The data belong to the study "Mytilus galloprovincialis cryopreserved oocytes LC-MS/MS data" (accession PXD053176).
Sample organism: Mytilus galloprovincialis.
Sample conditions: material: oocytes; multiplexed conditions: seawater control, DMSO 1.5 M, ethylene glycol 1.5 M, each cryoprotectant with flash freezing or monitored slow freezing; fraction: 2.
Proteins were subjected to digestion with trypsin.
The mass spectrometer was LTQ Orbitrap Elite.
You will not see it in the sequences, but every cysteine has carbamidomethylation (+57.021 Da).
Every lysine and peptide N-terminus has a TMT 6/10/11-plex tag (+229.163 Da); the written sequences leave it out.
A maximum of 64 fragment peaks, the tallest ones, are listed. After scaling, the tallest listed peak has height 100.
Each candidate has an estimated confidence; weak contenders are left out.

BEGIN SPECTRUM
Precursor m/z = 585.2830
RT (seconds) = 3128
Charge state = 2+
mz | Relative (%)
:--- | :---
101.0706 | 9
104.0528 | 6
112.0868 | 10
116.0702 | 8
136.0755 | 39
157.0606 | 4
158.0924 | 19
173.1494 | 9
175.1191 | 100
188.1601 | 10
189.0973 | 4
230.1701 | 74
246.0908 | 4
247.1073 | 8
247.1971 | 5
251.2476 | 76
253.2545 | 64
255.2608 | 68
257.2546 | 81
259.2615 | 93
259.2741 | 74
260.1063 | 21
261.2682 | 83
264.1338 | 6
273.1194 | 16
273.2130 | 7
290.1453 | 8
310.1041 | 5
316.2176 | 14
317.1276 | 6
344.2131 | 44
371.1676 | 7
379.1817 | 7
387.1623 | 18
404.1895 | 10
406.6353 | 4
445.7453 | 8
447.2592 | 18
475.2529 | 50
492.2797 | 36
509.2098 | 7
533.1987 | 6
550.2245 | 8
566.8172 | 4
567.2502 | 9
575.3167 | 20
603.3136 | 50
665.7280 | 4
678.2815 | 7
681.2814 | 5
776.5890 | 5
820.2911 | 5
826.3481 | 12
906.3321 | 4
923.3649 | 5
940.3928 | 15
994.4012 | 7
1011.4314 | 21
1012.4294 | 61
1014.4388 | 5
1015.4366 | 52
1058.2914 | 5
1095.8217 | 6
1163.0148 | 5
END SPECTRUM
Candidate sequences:
1) NMQYNDR [firm, 99%]
PTMs: only the fixed ones
Molecular formula: C45[13C]4H77N14[15N]O16S
Explained intensity: 37%
Cleavages seen: 6 of 6
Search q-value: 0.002
Protein match: Secretory carrier-associated membrane protein (MGAL_10B060579, A0A8B6C9U9)
Residues: 129-135
Protein's organism: Mytilus galloprovincialis
Observed mass: 1168.551 Da
Assigned peaks: immonium Q = 101.0706, immonium M = 104.0528, immonium R-NH3 = 112.0868, immonium Y = 136.0755, y1-NH3+ = 158.0924, y1+ = 175.1191, tag ion = 230.1701, y2-NH3+ = 273.1194, y2+ = 290.1453, a1+ = 316.2176, b1+ = 344.2131, y3-NH3+ = 387.1623, y3+ = 404.1895, a2+ = 447.2592, b2+ = 475.2529, y4-NH3+ = 550.2245, y4+ = 567.2502, a3+ = 575.3167, b3+ = 603.3136, y5-NH3+ = 678.2815, y6+ = 826.3481